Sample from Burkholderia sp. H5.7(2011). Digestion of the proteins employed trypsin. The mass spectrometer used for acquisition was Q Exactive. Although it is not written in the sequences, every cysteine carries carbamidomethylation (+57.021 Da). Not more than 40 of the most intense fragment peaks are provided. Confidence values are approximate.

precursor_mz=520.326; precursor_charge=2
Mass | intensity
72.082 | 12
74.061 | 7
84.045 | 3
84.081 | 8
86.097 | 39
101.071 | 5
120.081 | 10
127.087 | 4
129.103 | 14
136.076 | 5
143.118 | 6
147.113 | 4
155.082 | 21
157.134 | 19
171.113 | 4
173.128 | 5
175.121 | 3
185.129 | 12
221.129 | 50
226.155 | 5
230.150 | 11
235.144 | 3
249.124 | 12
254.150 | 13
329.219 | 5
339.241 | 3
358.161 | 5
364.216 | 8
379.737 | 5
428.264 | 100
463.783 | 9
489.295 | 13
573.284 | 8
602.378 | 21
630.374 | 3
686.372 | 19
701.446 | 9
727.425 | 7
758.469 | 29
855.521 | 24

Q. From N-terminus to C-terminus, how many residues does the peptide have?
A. 9 residues in total.

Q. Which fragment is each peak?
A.
- 72.08: V immonium
- 84.08: K-NH3 immonium
- 86.10: L/I immonium
- 127.09: internal-PG-CO
- 129.10: y1-H2O
- 147.11: y1
- 155.08: internal-PG
- 157.13: a2
- 185.13: b2
- 254.15: internal-PGV
- 379.74: y6²⁺
- 428.26: y7²⁺
- 463.78: y8²⁺
- 489.30: y3
- 602.38: y4
- 701.45: y5
- 758.47: y6
- 855.52: y7

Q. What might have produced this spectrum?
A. IAPGVIWRK
ID confidence: secure, 99%

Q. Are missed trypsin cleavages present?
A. It contains 1, located after R8.

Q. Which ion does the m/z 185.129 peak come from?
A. The peak at m/z 185.129 is the ion b2, which here means the first 2 residues (IA), charge 1+.